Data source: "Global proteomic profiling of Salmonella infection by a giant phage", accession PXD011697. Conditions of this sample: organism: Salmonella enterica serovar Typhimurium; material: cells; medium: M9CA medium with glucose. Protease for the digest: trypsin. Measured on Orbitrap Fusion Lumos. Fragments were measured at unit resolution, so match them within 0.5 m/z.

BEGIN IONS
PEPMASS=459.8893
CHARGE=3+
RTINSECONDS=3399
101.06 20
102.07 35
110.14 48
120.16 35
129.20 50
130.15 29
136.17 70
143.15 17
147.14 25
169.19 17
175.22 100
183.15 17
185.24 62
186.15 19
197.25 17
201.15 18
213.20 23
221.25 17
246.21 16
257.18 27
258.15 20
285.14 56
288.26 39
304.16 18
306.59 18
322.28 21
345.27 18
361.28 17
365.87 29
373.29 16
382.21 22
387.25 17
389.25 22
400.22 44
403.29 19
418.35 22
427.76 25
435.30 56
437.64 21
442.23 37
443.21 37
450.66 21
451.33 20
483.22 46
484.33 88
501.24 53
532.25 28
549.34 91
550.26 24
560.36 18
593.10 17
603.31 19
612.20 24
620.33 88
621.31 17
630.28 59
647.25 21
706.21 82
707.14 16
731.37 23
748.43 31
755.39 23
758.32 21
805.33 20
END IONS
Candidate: HFDTEQANFLR
Reliability: high, 99%
Elemental formula: C61H88N18O19 | Calculated mass: 1376.6473 Da | Error: -0.9 ppm | Share of listed intensity explained: 44% | Bond coverage: 9 of 10 | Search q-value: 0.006 | Precursor neutral mass: 1376.646 Da | Stretches of unproven order: H1-F2
Fragment annotation:
m/z 175.22: y1
m/z 288.26: y2
m/z 435.30: y3
m/z 549.34: y4
m/z 620.33: y5
m/z 748.43: y6
m/z 285.14: b2
m/z 143.15: b2^2
m/z 400.22: b3
m/z 501.24: b4
m/z 630.28: b5
m/z 758.32: b6
m/z 603.31: y5-NH3
m/z 731.37: y6-NH3
m/z 382.21: b3-H2O
m/z 483.22: b4-H2O
m/z 257.18: a2
m/z 110.14: Imm-H
m/z 120.16: Imm-F
m/z 550.26: y4 iso1
m/z 621.31: y5 iso1